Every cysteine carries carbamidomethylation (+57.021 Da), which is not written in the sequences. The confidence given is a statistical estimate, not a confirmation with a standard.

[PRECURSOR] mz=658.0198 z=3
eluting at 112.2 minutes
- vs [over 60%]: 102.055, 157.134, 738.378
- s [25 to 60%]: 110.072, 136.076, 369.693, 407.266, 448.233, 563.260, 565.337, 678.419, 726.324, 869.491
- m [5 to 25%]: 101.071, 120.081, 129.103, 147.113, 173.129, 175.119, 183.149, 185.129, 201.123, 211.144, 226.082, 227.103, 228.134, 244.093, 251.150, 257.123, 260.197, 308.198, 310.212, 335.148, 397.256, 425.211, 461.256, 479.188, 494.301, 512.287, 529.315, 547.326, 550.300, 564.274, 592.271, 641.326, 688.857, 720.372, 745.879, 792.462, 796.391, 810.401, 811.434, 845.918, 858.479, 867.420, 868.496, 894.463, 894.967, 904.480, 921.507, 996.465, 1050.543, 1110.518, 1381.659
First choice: ALPPLVSALNEEPEDHLK (confident)
Formula: C88H142N22O29; Monoisotopic mass: 1971.0313 Da; Mass error: +3.2 ppm; Cleavages seen: 11 of 17; Precursor neutral mass: 1971.038 Da; Residues whose order the peaks leave open: A1-L2, P3-V6, A8-N10
Peaks accounted for: immonium E 102.06; immonium H 110.07; y1-H2O 129.10; y1 147.11; a2 157.13; b2 185.13; y2 260.20; internal LPP 308.20; internal PLV 310.21; y6²⁺ 369.69; y3 397.26; internal PPLV 407.27; y7-H2O²⁺ 425.21; internal PEDH 479.19; internal PPLVS 494.30; y4 512.29; internal PPLVSA 565.34; internal PEDHL 592.27; y5 641.33; b7 678.42; y6-H2O 720.37; y6 738.38; y7 867.42; y16²⁺ 894.46; y16²⁺ 13C 894.97; y8 996.47; y12 1381.66

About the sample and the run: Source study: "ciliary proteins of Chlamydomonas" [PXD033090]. Biological source: Chlamydomonas reinhardtii. The study asks how different transition zone proteins control the protein composition of cilia in Chlamydomonas reinhardtii. Cilia were isolated from wild type and three transition zone mutants (tctn1, cep290, nphp4) and profiled by label-free proteomics. Recorded for this sample: strain: 21gr (CC-1690, mt+); genotype: wild type; material: cilia. The protease used was trypsin. Instrument: Q Exactive HF, HCD.